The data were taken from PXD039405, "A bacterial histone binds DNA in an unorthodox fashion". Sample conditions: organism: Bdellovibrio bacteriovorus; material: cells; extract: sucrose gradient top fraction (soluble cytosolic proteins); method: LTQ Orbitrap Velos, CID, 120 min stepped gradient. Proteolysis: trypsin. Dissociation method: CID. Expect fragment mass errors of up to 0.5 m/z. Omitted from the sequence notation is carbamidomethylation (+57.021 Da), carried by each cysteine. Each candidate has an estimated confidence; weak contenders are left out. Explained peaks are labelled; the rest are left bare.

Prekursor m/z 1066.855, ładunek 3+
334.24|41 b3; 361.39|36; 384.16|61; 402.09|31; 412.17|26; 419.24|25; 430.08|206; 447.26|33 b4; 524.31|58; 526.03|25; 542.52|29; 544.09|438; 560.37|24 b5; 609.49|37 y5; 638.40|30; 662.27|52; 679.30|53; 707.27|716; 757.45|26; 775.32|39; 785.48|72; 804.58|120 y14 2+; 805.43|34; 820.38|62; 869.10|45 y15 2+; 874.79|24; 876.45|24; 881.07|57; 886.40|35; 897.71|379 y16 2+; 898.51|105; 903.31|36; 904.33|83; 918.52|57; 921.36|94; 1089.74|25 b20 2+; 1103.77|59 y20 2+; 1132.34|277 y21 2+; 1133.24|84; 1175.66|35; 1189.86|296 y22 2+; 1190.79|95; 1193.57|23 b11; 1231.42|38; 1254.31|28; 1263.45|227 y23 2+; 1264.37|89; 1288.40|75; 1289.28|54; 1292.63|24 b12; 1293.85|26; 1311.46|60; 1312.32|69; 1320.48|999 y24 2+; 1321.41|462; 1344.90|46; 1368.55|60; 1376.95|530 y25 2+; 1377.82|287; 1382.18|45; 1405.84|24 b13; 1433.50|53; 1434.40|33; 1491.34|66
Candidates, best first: {"AFDIINM[Oxidation]DGTVVIGEGERDEAPMLYIGEK": "very strong, 99%"}
Share of listed intensity explained: 43%
Cleavages seen: 14 of 28
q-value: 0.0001
From protein: Fructose-1,6-bisphosphatase (B9G79_09485, A0A1Z3N8K7)
Precursor neutral mass: 3197.543 Da